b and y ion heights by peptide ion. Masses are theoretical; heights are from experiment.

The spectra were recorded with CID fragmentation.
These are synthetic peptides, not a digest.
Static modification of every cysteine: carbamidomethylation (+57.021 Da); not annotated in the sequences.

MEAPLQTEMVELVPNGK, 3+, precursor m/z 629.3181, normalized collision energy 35
MZ 204.134 height 20 assignment y2
MZ 261.090 height 80 assignment b2
MZ 314.195 height 40 assignment y6^2+
MZ 318.177 height 20 assignment y3
MZ 332.127 height 60 assignment b3
MZ 378.716 height 70 assignment y7^2+
MZ 415.230 height 999 assignment y4
MZ 428.250 height 120 assignment y8^2+
MZ 429.180 height 20 assignment b4
MZ 493.771 height 70 assignment y9^2+
MZ 514.298 height 440 assignment y5
MZ 542.264 height 150 assignment b5
MZ 558.292 height 80 assignment y10^2+
MZ 608.816 height 120 assignment y11^2+
MZ 670.323 height 50 assignment b6
MZ 672.845 height 30 assignment y12^2+
MZ 729.387 height 30 assignment y13^2+
MZ 756.425 height 400 assignment y7
MZ 771.371 height 70 assignment b7
MZ 777.913 height 70 assignment y14^2+
MZ 813.432 height 90 assignment y15^2+
MZ 855.493 height 90 assignment y8
MZ 877.953 height 20 assignment y16^2+
MZ 900.413 height 40 assignment b8
MZ 986.534 height 20 assignment y9
MZ 1031.454 height 40 assignment b9

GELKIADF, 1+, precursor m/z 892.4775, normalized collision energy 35
MZ 300.155 height 60 assignment b3
MZ 428.250 height 240 assignment b4
MZ 465.234 height 10 assignment y4
MZ 541.334 height 809 assignment b5
MZ 593.329 height 180 assignment y5
MZ 612.372 height 569 assignment b6
MZ 706.413 height 430 assignment y6
MZ 727.398 height 999 assignment b7

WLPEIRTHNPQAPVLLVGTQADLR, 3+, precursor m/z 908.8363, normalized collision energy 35
MZ 288.203 height 110 assignment y2
MZ 300.171 height 30 assignment b2
MZ 403.230 height 20 assignment y3
MZ 474.267 height 40 assignment y4
MZ 486.777 height 10 assignment y9^2+
MZ 517.283 height 30 assignment b8^2+
MZ 526.266 height 10 assignment b4
MZ 543.319 height 20 assignment y10^2+
MZ 574.304 height 60 assignment b9^2+
MZ 592.854 height 20 assignment y11^2+
MZ 602.326 height 60 assignment y5
MZ 622.830 height 30 assignment b10^2+
MZ 639.350 height 10 assignment b5
MZ 641.380 height 50 assignment y12^2+
MZ 676.898 height 40 assignment y13^2+
MZ 686.860 height 170 assignment b11^2+
MZ 703.373 height 110 assignment y6
MZ 722.378 height 559 assignment b12^2+
MZ 740.928 height 20 assignment y14^2+
MZ 760.395 height 569 assignment y7
MZ 770.905 height 60 assignment b13^2+
MZ 789.454 height 190 assignment y15^2+
MZ 795.451 height 90 assignment b6
MZ 820.439 height 210 assignment b14^2+
MZ 846.476 height 110 assignment y16^2+
MZ 859.463 height 390 assignment y8
MZ 876.981 height 330 assignment b15^2+
MZ 896.499 height 80 assignment b7
MZ 933.523 height 320 assignment b16^2+
MZ 965.529 height 10 assignment y18^2+
MZ 972.547 height 240 assignment y9
MZ 983.057 height 490 assignment b17^2+
MZ 1011.568 height 130 assignment b18^2+
MZ 1033.558 height 90 assignment b8
MZ 1043.579 height 50 assignment y19^2+
MZ 1062.092 height 20 assignment b19^2+
MZ 1085.631 height 160 assignment y10
MZ 1100.121 height 100 assignment y20^2+
MZ 1126.121 height 40 assignment b20^2+
MZ 1147.601 height 240 assignment b9
MZ 1161.640 height 90 assignment b21^2+
MZ 1164.643 height 30 assignment y21^2+
MZ 1184.700 height 60 assignment y11
MZ 1213.169 height 999 assignment y22^2+
MZ 1219.153 height 470 assignment b22^2+
MZ 1269.711 height 40 assignment y23^2+
MZ 1275.695 height 50 assignment b23^2+
MZ 1281.753 height 470 assignment y12
MZ 1352.790 height 80 assignment y13
MZ 1372.712 height 30 assignment b11
MZ 1443.749 height 90 assignment b12
MZ 1577.901 height 50 assignment y15

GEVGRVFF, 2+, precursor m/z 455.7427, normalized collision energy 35
MZ 166.086 height 480 assignment y1
MZ 187.071 height 390 assignment b2
MZ 286.140 height 280 assignment b3
MZ 313.155 height 330 assignment y2
MZ 343.161 height 60 assignment b4
MZ 362.711 height 969 assignment y6^2+
MZ 373.203 height 370 assignment b7^2+
MZ 412.223 height 150 assignment y3
MZ 427.232 height 120 assignment y7^2+
MZ 499.262 height 90 assignment b5
MZ 568.324 height 40 assignment y4
MZ 598.331 height 330 assignment b6
MZ 625.346 height 829 assignment y5
MZ 724.414 height 759 assignment y6
MZ 745.399 height 999 assignment b7

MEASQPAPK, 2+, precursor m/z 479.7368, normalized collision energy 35
MZ 244.166 height 270 assignment y2
MZ 261.090 height 430 assignment b2
MZ 315.203 height 20 assignment y3
MZ 332.127 height 130 assignment b3
MZ 412.255 height 290 assignment y4
MZ 414.217 height 10 assignment y8^2+
MZ 419.159 height 50 assignment b4
MZ 540.314 height 50 assignment y5
MZ 547.218 height 170 assignment b5
MZ 627.346 height 210 assignment y6
MZ 698.383 height 999 assignment y7
MZ 715.308 height 210 assignment b7
MZ 812.361 height 20 assignment b8
MZ 827.426 height 170 assignment y8

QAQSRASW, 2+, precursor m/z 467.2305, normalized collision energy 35
MZ 205.097 height 999 assignment y1
MZ 292.129 height 714 assignment y2
MZ 363.166 height 285 assignment y3
MZ 365.186 height 143 assignment b7^2+
MZ 367.683 height 285 assignment y6^2+
MZ 519.267 height 285 assignment y4
MZ 606.299 height 714 assignment y5
MZ 642.332 height 143 assignment b6
MZ 729.364 height 428 assignment b7
MZ 734.358 height 428 assignment y6

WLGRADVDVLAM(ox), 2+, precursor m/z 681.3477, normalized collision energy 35
MZ 237.090 height 246 assignment y2
MZ 300.171 height 41 assignment b2
MZ 350.174 height 315 assignment y3
MZ 399.716 height 55 assignment b7^2+
MZ 449.243 height 82 assignment y4
MZ 457.230 height 14 assignment b8^2+
MZ 503.255 height 14 assignment y9^2+
MZ 506.764 height 123 assignment b9^2+
MZ 513.293 height 82 assignment b4
MZ 531.766 height 55 assignment y10^2+
MZ 563.306 height 274 assignment b10^2+
MZ 564.270 height 178 assignment y5
MZ 584.330 height 68 assignment b5
MZ 588.308 height 55 assignment y11^2+
MZ 598.825 height 274 assignment b11^2+
MZ 663.338 height 999 assignment y6
MZ 699.357 height 110 assignment b6
MZ 778.365 height 27 assignment y7
MZ 798.426 height 287 assignment b7
MZ 849.402 height 41 assignment y8
MZ 913.453 height 205 assignment b8
MZ 1005.503 height 14 assignment y9
MZ 1012.521 height 807 assignment b9
MZ 1062.525 height 123 assignment y10
MZ 1125.605 height 917 assignment b10
MZ 1196.642 height 780 assignment b11

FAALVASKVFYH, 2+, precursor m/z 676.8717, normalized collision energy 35
MZ 219.113 height 100 assignment b2
MZ 290.150 height 240 assignment b3
MZ 319.140 height 110 assignment y2
MZ 403.234 height 170 assignment b4
MZ 426.224 height 50 assignment y7^2+
MZ 466.208 height 150 assignment y3
MZ 475.758 height 30 assignment y8^2+
MZ 502.302 height 150 assignment b5
MZ 517.805 height 10 assignment b10^2+
MZ 532.300 height 160 assignment y9^2+
MZ 565.277 height 160 assignment y4
MZ 567.819 height 430 assignment y10^2+
MZ 573.340 height 110 assignment b6
MZ 599.337 height 30 assignment b11^2+
MZ 603.338 height 90 assignment y11^2+
MZ 660.372 height 80 assignment b7
MZ 693.372 height 130 assignment y5
MZ 780.404 height 410 assignment y6
MZ 788.466 height 70 assignment b8
MZ 851.441 height 999 assignment y7
MZ 887.535 height 150 assignment b9
MZ 950.509 height 559 assignment y8
MZ 1034.603 height 210 assignment b10
MZ 1063.594 height 80 assignment y9
MZ 1134.631 height 40 assignment y10
MZ 1197.667 height 390 assignment b11

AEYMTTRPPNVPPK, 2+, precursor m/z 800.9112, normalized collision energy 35
MZ 244.166 height 73 assignment y2
MZ 341.218 height 411 assignment y3
MZ 364.150 height 44 assignment b3
MZ 374.721 height 59 assignment y7^2+
MZ 427.197 height 73 assignment b7^2+
MZ 440.287 height 59 assignment y4
MZ 475.724 height 15 assignment b8^2+
MZ 495.191 height 59 assignment b4
MZ 503.296 height 59 assignment y9^2+
MZ 524.250 height 44 assignment b9^2+
MZ 554.330 height 59 assignment y5
MZ 581.271 height 73 assignment b10^2+
MZ 596.238 height 15 assignment b5
MZ 619.340 height 132 assignment y11^2+
MZ 630.806 height 999 assignment b11^2+
MZ 651.382 height 103 assignment y6
MZ 679.332 height 103 assignment b12^2+
MZ 697.286 height 44 assignment b6
MZ 700.871 height 543 assignment y12^2+
MZ 727.858 height 88 assignment b13^2+
MZ 748.435 height 543 assignment y7
MZ 765.393 height 309 assignment y13^2+
MZ 853.387 height 500 assignment b7
MZ 904.536 height 59 assignment y8
MZ 950.440 height 29 assignment b8
MZ 1005.584 height 88 assignment y9
MZ 1047.493 height 29 assignment b9
MZ 1106.632 height 88 assignment y10
MZ 1161.536 height 44 assignment b10
MZ 1237.672 height 44 assignment y11
MZ 1260.604 height 940 assignment b11
MZ 1357.657 height 29 assignment b12
MZ 1400.735 height 15 assignment y12
MZ 1454.710 height 15 assignment b13